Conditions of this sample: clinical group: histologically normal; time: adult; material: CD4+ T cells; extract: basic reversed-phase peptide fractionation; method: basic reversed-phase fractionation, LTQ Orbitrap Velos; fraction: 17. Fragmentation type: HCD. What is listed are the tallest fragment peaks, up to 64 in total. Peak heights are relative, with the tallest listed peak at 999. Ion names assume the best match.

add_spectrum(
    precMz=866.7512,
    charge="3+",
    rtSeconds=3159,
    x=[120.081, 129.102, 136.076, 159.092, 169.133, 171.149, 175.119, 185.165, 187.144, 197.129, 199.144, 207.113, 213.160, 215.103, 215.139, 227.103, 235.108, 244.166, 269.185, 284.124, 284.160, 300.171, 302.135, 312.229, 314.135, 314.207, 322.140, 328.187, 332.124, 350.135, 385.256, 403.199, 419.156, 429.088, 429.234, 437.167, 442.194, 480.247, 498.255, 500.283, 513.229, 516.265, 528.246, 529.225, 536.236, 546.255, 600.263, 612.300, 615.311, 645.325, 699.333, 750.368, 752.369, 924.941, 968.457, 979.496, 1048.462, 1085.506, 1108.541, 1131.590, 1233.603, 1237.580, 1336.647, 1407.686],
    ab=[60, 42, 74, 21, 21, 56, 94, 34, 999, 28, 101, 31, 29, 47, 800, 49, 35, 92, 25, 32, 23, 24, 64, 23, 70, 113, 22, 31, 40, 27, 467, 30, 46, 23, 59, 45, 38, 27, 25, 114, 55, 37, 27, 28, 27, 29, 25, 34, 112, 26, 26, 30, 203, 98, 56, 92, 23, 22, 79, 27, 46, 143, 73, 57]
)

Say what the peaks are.
  175.119 y1 +R
  385.256 y3 +PI
  500.283 y4 +D
  615.311 y5 +D
  752.369 y6 +H
  979.496 y8 +NI
  1108.541 y9 +E
  1237.580 y10 +E
  1336.647 y11 +V
  1407.686 y12 +A
  924.941 y16²⁺
  968.457 y17²⁺ +S
  1085.506 y19²⁺ +SF
  215.139 b2 +TL
  314.207 b3 +V
  429.234 b4 +D
  516.265 b5 +S
  750.368 b7 +FS
  546.255 y9-NH3²⁺
  197.129 b2-H2O
  498.255 b5-H2O
  645.325 b6-H2O
  187.144 a2
  185.165 internal-LV-CO
  207.113 internal-SF-CO
  213.160 internal-LV
  215.103 internal-VD
  227.103 internal-PE
  235.108 internal-SF
  284.124 internal-VDS-H2O
  302.135 internal-VDS
  314.135 internal-SPE
  322.140 internal-SFS
  328.187 internal-LVD
  332.124 internal-DSF-H2O
  350.135 internal-DSF
  437.167 internal-DSFS
  442.194 internal-PESQ
  513.229 internal-PESQA
  612.300 internal-PESQAV
  120.081 imm(F)

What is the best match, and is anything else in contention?
TLVDSFSPESQAVEENIHDDPIR
Est. probability: 0.99

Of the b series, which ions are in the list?
b2, b3, b4, b5 and b7.